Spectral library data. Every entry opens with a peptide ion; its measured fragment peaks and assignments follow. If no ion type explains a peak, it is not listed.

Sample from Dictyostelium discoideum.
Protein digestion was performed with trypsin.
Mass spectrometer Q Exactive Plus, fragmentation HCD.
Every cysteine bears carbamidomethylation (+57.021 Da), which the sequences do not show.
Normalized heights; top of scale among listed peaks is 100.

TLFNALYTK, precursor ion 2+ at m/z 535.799
{129.102, 11} = y1-H2O
{130.086, 5} = y1-NH3
{136.076, 7} = Y immonium
{147.113, 8} = y1
{186.088, 3} = internal NA
{187.144, 100} = a2
{215.139, 34} = b2
{248.161, 9} = y2
{262.119, 13} = internal FN
{299.170, 5} = internal NAL
{333.155, 13} = internal FNA
{362.209, 2} = b3
{411.223, 11} = y3
{428.729, 4} = y7 2+
{446.242, 3} = internal LFNA
{524.311, 4} = y4
{526.797, 2} = prec-H2O 2+
{595.344, 6} = y5
{709.389, 13} = y6
{856.456, 62} = y7
Match confidence: almost certain